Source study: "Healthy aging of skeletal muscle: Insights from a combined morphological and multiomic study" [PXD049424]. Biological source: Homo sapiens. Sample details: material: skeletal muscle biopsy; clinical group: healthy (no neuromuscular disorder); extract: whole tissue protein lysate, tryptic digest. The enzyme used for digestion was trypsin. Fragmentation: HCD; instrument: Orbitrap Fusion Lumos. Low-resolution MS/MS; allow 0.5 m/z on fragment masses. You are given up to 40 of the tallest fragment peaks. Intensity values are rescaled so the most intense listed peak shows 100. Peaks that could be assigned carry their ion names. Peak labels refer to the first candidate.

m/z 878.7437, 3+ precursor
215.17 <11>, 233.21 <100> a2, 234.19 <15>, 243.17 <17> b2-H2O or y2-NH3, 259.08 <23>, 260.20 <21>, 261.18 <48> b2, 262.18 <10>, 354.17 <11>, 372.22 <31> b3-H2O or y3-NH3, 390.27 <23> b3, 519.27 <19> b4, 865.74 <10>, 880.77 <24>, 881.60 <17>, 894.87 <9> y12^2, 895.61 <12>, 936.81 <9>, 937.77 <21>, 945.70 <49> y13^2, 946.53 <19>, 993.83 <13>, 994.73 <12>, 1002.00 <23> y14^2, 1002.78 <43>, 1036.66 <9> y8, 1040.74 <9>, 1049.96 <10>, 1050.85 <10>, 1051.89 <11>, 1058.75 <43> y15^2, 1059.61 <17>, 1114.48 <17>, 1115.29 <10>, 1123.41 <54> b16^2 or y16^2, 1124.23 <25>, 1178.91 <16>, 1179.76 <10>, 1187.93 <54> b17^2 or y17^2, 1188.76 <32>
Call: FLEELLTTQC(+305.07)DRFSQEEIK [0.80]
Precursor neutral mass: 2633.209 Da